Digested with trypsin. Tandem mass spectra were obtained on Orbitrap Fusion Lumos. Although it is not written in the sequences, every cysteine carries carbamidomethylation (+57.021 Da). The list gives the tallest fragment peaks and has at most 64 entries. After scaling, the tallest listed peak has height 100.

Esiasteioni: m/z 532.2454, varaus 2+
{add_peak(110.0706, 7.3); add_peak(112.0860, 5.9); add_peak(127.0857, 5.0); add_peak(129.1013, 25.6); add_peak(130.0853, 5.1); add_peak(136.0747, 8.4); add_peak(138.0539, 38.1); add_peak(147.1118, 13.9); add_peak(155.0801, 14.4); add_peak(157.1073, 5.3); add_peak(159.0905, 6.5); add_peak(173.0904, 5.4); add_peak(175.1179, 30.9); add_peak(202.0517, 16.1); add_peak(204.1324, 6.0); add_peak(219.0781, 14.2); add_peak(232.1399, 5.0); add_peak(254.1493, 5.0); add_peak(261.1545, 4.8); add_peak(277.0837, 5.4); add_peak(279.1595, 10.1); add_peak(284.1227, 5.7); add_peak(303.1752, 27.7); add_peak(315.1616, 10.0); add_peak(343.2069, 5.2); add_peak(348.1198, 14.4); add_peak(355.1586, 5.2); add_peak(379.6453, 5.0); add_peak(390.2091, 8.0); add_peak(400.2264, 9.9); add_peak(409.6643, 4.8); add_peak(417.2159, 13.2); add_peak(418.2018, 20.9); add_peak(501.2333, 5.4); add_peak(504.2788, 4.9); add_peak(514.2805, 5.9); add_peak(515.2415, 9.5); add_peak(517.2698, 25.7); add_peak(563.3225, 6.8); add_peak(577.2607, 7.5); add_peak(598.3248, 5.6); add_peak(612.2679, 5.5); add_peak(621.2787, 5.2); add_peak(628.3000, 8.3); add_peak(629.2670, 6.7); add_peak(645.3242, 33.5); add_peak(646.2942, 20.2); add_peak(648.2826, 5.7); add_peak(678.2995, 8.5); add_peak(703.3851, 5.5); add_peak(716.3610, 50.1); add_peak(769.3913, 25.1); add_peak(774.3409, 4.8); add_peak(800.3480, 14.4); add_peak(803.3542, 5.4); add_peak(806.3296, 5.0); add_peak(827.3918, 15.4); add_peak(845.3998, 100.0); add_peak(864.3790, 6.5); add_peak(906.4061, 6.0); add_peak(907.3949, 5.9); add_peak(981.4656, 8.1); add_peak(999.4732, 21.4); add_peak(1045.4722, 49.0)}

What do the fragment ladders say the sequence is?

From precursor m/z 532.2454 and charge 2+, the neutral mass comes to 1062.476 Da.

The y-ion series, read from the C-terminus, with a start of 19.018 (water plus a proton):
y1 175.1179: +156.1001 = R
y2 232.1399: +57.0220 = G
y3 303.1752: +71.0353 = A
y4 418.2018: +115.0266 = D
y5 517.2698: +99.0680 = V
y6 645.3242: +128.0544 = Q
y7 716.3610: +71.0368 = A
y8 845.3998: +129.0388 = E
From the final y ion to the whole peptide (MH+): 218.08 = a gap that could be A + M(+15.99), or M + S

b fragments, read from the N-terminus, starting with one proton (1.007):
b2 219.0781: +218.0708 = a gap that could be A + M(+15.99), or M + S
b3 348.1198: +129.0417 = E

These steps get as far as {218.0708}EAQVDAGR, leaving the gaps open.

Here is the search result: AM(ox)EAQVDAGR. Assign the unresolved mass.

Gap 218.0708 -> AM(ox) (218.073)
Whole peptide: calculated 1062.476 Da, measured 1062.476.

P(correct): 99%
Labelled peaks: 845.40 is y8; 716.36 is y7; 645.32 is y6; 175.12 is y1; 303.18 is y3; 517.27 is y5; 418.20 is y4; 827.39 is y8-H2O; 155.08 is b2-CH4SO; 348.12 is b3; 219.08 is b2; 628.30 is y6-NH3; 112.09 is imm. R-NH3; 284.12 is b3-CH4SO; 277.08 is internal M(ox)E; 157.11 is y1-H2O; 355.16 is b4-CH4SO; 232.14 is y2